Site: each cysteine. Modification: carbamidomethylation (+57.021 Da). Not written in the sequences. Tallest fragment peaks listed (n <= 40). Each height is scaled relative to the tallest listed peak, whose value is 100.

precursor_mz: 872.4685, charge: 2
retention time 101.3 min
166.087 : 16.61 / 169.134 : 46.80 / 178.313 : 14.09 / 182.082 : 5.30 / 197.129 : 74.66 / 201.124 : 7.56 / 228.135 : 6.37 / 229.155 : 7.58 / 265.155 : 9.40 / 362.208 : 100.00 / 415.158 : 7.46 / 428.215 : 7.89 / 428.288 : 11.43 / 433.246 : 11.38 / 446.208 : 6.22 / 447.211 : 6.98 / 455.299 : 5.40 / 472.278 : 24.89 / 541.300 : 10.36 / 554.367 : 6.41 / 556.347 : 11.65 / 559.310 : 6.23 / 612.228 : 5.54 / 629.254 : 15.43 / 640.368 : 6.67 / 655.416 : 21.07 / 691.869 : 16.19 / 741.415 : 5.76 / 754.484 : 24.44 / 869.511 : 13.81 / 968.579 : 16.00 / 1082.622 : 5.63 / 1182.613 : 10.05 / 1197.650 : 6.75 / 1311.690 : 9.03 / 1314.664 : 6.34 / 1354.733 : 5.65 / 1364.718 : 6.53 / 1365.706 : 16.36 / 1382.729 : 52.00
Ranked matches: {"SLKVQVVDVNDNAPVF": "very strong, 99%"}
Modified residues: none | Calculated mass: 1742.9203 Da | Precursor error: +1.2 ppm | Matched intensity: 79% | Bond coverage: 13 of 15 | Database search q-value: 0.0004 | Organism: Homo sapiens | Measured neutral mass: 1742.922 Da | Specificity: one end was not made by the enzyme | Stretches of unproven order: S1-L2, K3-V4
Peak annotations:
y1: 166.09
int. PV-CO: 169.13
int. PV: 197.13
b2: 201.12
int. VQ: 228.14
y2: 265.16
y3: 362.21
int. NDNA: 415.16
int. VDVN: 428.22
b4: 428.29
y4: 433.25
int. KVQV: 455.30
b5: 556.35
b6: 655.42
b13++: 691.87
b7: 754.48
b8: 869.51
b9: 968.58
b10: 1082.62
b11: 1197.65
b12: 1311.69
a13: 1354.73
b13-H2O: 1364.72
b13-NH3: 1365.71
b13: 1382.73

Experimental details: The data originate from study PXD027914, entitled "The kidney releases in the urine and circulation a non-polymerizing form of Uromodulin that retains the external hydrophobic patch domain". The sample originates from Homo sapiens. Recorded for this sample: method: Orbitrap Fusion Lumos, chymotrypsin digest, EThcD. enzyme=chymotrypsin. Which fragmentation method? HCD.